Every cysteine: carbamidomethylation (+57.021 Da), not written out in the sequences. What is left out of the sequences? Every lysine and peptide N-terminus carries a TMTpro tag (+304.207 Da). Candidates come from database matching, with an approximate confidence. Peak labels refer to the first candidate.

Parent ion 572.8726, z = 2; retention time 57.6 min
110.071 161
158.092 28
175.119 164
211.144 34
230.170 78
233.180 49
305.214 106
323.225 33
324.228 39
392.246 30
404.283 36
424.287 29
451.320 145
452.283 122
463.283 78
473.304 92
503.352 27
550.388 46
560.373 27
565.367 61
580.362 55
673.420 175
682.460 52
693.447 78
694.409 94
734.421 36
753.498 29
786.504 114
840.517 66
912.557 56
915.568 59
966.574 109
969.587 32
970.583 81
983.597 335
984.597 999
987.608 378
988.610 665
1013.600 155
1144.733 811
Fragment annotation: 158.092 = y1-NH3; 175.119 = y1; 305.214 = intact tag; 392.246 = b1; 463.283 = b2; 673.420 = b4; 682.460 = y6; 753.498 = y7; 786.504 = b5; 1144.733 = prec
Candidates:
1. SAPLILAR 90%
Modifications: only the fixed ones
Precursor error: +0.5 ppm
Bonds covered: 5 of 7
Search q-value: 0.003
Residues whose order the peaks leave open: P3-L4, L6-A7

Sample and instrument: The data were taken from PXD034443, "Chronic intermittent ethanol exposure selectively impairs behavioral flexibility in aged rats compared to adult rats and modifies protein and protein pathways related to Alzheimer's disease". The biological source of the sample is Rattus norvegicus. Sample details: material: hippocampus; time: aged (70 weeks old at start); tmt mix: ethanol gavage and water gavage rats; fraction: 12. Proteins were subjected to digestion with trypsin. Instrument for these spectra: Q Exactive HF.